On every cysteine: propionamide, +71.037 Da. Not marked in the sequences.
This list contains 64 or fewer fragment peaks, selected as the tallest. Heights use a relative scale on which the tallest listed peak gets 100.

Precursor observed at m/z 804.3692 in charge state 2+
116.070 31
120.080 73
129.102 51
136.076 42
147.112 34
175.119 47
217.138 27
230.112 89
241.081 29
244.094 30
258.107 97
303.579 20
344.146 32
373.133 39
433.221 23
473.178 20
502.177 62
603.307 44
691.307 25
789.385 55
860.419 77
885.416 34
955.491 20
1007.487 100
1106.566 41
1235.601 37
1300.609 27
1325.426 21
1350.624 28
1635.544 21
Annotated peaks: y1 +K at 147.112, y5 at 603.307, y6 +W at 789.385, y7 +A at 860.419, y8 +F at 1007.487, y9 +V at 1106.566, y10 +E at 1235.601, y11 +D at 1350.624, b2 +NE(+14.02) at 258.107, b3 +D at 373.133, b4 +E at 502.177, y1-18 at 129.102, b2-17 at 241.081, a2 at 230.112, internal NE at 244.094, internal DEV at 344.146, F immonium at 120.080
Potential peptides:
#1 NE(+14.02)DEVFAWNNEVK | fairly confident
Modified residues: methylation on E2 | Calculated monoisotopic mass: 1606.7264 Da | Precursor mass error: -1.6 ppm | Matched intensity: 72% | Bonds covered: 8 of 12 | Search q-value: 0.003 | Protein match: Alpha-aminoadipic semialdehyde dehydrogenase (ALDH7A1, Q2KJC9) | Protein positions: 440-452 | Measured neutral mass: 1606.724 Da | Order not shown by the fragments: N1-E2, N9-V12

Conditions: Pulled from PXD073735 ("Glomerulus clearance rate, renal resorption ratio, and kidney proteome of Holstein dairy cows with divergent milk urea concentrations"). This one is from Bos taurus. Sample conditions: strain: German Holstein; material: kidney cortex and medulla; medium: total mixed ration, 15% crude protein. The peptides result from digestion with trypsin. The instrument in this experiment was Q Exactive HF.